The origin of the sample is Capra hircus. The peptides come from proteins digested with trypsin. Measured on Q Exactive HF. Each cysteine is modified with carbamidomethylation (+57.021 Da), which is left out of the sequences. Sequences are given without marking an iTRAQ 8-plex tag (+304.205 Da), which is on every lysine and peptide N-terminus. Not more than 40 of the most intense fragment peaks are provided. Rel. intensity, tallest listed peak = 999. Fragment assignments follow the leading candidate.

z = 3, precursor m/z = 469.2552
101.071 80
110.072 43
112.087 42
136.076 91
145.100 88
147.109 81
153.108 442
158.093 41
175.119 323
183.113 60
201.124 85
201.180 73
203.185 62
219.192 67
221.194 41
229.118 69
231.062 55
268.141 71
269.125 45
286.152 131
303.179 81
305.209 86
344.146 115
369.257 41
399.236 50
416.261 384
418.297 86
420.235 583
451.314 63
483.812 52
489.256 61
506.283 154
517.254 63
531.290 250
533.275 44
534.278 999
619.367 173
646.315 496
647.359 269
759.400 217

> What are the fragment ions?
175.119 = y1 +R, 303.179 = y2 +Q, 416.261 = y3 +L, 531.290 = y4 +D, 646.315 = y5 +D, 759.400 = y6 +L, 420.235 = b1 +D, 534.278 = b2 +N, 647.359 = b3 +L, 158.093 = y1-NH3, 286.152 = y2-NH3, 399.236 = y3-NH3, 517.254 = b2-NH3, 506.283 = a2, 619.367 = a3, 201.124 = internal LD-CO, 229.118 = internal LD, 231.062 = internal DD, 344.146 = internal LDD, 101.071 = imm. Q, 112.087 = imm. R-NH3

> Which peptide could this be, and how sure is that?
DNLLDDLQR
Confidence: 0.99

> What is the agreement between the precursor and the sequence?
Computed m/z 469.2578, giving -5.5 ppm error.